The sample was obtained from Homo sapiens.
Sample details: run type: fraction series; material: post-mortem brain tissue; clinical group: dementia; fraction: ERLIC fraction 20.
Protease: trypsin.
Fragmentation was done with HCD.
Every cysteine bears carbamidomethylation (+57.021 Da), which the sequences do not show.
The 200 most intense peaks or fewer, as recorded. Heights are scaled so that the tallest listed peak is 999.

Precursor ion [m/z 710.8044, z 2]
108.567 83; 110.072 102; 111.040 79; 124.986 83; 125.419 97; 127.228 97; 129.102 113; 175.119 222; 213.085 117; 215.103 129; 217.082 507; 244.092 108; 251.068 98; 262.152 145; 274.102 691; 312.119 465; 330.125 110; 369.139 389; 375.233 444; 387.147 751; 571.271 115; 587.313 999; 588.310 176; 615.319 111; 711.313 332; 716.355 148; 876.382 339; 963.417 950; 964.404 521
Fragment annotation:
175.12 y1
262.15 y2
375.23 y3
587.31 y5
716.36 y6
876.38 y7
963.42 y8
215.10 b2
330.13 b3
387.15 b4
312.12 b3-18
369.14 b4-18
213.09 int. PD
217.08 int. TD
244.09 int. DGA
274.10 int. TDG
Suggested sequence: [Acetyl]-ATDGASCEPDLSR
Confidence: very strong, 99%
Modified residues: acetylation on the N-terminus
Protein: Cortactin-binding protein 2 (CTTNBP2, Q8WZ74)
Position in protein: 2-14
Taxon: Homo sapiens
Precursor neutral mass: 1419.594 Da
Order taken from the database: A1-T2, P9-D10